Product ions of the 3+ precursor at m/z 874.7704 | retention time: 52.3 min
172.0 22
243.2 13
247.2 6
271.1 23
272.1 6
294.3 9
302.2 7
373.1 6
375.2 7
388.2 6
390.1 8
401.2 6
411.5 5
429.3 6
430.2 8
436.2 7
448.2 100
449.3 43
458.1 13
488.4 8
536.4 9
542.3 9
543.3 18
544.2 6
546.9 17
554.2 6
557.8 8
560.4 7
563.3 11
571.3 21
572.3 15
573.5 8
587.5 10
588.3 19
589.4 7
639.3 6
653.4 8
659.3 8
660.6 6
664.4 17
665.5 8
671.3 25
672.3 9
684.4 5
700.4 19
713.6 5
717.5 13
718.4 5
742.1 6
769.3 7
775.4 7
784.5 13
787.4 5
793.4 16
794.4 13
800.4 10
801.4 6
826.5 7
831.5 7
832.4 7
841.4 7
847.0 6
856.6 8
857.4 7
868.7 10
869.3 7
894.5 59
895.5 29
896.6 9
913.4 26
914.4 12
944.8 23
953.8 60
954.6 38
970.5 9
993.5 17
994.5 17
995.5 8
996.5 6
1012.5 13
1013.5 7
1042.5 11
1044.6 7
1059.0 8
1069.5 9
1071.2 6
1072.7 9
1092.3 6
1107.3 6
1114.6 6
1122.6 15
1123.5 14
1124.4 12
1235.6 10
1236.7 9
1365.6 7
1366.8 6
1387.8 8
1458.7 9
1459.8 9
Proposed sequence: GNVFGIEPPTFVELEVTETDPGFK
Assignment confidence: 99%
Molecular formula: C121H180N26O39; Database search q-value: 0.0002; Protein: Elongation factor P (efp, B8I3C7); Organism: Ruminiclostridium cellulolyticum
Fragment annotation:
ion	m/z
y2	294.3
y4	448.2
y5	563.3
y6	664.4
y7	793.4
y8	894.5
y9	993.5
y10	1122.6
y11	1235.6
y15^2	856.6
y17^2	953.8
b2	172.0
b3	271.1
b6	588.3
b7	717.5
b10	1012.5
b13	1387.8
y4-H2O	430.2
y7-H2O	775.4
b4-NH3	401.2
b6-NH3	571.3
b7-NH3	700.4
a3	243.2
b6+i	589.4
y6+i	665.5
b7+i	718.4
y8+i	895.5
b10+i	1013.5
y11+i	1236.7

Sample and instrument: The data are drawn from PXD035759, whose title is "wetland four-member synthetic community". Sample details: organism: Ruminiclostridium cellulolyticum + Desulfovibrio vulgaris + Methanospirillum hungatei + Methanosaeta concilii; strain: H10 + Hildenborough + JF-1 + GP6; material: cells (quad-culture cell pellet); medium: modified VM medium with 10 g/L cellulose. Enzyme used for proteolysis: trypsin. The instrument was LTQ Orbitrap Elite, and the fragmentation method was HCD. MS2 resolution: low (0.5 m/z tolerance).